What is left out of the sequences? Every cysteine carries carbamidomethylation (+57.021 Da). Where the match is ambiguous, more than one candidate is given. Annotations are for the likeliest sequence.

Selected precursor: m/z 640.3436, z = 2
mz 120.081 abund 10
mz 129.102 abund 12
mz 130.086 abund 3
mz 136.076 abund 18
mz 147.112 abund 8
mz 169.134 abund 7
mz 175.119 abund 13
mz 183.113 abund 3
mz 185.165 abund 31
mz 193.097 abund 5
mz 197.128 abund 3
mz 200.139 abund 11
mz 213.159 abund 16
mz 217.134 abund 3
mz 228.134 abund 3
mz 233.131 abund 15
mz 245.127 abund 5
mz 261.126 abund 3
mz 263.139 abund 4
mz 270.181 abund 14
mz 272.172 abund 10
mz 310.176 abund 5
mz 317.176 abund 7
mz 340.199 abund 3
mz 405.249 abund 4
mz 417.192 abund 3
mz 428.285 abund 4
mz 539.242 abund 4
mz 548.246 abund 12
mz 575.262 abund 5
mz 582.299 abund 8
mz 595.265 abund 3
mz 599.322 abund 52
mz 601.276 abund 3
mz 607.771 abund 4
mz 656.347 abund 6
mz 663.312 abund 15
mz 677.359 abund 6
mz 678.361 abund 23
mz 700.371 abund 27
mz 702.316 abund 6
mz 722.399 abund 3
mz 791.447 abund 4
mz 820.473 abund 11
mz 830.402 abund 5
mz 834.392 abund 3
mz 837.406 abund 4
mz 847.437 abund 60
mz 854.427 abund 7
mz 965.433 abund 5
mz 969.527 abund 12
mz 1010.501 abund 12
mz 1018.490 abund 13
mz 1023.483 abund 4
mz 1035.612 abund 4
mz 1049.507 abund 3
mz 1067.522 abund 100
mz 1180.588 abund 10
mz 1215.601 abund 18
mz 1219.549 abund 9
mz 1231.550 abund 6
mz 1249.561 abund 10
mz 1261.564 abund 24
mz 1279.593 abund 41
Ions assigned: 1067.522 y9, 847.437 y7, 599.322 y5, 185.165 a2, 700.371 y6, 136.076 immonium Y, 213.159 b2, 270.181 b3, 175.119 y1, 1010.501 y8, 120.081 immonium F, 582.299 y5-NH3, 830.402 y7-NH3, 1049.507 y9-H2O
Possible sequences:
1. VLGYFTPNNVR - 0.99
Modifications: none
Elemental formula: C59H90N16O16
Theoretical neutral mass: 1278.6721 Da
Backbone bonds with an ion: 6 of 10
Residues the ladder does not order: V1-L2, P7-V10

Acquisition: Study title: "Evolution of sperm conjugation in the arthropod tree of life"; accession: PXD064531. The study traces how sperm conjugation evolved across arthropods and uses comparative proteomics of spermatostyles (sperm conjugate structures) from true bugs to test for molecular convergence with beetles. Spermatostyles pooled from several males were prepared in two replicate samples per species, each split into four gel slices. The sample: organism: Cuerna striata; material: spermatostyles (pooled from several males); extract: SDS-PAGE gel slice, in-gel tryptic digest; fraction: gel slice 2. Proteins were digested with trypsin. Which instrument? Orbitrap Fusion Lumos.